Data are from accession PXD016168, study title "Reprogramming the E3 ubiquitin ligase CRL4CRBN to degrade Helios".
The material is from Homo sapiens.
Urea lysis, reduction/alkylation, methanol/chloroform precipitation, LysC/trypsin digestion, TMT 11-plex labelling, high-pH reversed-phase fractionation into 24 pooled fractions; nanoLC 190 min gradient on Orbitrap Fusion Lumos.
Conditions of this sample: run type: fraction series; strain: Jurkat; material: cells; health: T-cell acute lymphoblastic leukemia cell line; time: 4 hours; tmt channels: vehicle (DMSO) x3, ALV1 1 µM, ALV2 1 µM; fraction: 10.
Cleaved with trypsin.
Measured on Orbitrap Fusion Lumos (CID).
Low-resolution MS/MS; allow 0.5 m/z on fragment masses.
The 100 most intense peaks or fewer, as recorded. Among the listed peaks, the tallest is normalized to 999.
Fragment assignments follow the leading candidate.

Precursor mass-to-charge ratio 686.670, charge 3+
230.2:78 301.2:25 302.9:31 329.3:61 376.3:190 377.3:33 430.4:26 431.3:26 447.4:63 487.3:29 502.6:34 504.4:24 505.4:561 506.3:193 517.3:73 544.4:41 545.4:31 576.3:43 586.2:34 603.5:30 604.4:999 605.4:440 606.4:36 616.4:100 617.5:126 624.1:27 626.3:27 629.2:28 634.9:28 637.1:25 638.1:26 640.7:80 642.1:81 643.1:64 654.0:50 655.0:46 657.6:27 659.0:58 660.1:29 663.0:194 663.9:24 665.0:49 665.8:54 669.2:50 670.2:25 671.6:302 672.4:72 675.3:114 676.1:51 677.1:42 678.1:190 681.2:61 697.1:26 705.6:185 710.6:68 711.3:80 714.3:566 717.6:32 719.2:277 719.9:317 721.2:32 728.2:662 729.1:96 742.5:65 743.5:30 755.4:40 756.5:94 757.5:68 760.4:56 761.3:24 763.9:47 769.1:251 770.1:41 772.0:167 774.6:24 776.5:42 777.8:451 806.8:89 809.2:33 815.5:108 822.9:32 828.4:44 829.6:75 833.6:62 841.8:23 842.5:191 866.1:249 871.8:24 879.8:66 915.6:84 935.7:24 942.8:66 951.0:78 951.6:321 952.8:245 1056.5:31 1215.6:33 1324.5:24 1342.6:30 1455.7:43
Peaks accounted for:
mz,ion
376.3,y1
505.4,y2
604.4,y3
717.6,y4
774.6,y5
617.5,y9²⁺
742.5,y11²⁺
230.2,b2
301.2,b3
671.6,b12²⁺
728.2,b13²⁺
777.8,b14²⁺
487.3,y2-H2O
756.5,y5-H2O
377.3,y1 M+1
506.3,y2 M+1
605.4,y3 M+1
Candidate sequences:
  NDANC[Carbamidomethyl]IHMVDNGIVEK[TMT6plex] (prob. 99%)
Modified residues: carbamidomethylation on C5 and a TMT 6/10/11-plex tag on K16; Elemental formula: C82[13C]4H141N24[15N]O29S2; Monoisotopic mass: 2056.9873 Da; Bond coverage: 9 of 15; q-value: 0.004; Protein: Rap1 GTPase-GDP dissociation stimulator 1 (RAP1GDS1, P52306); Protein positions: 346-361; Taxon: Homo sapiens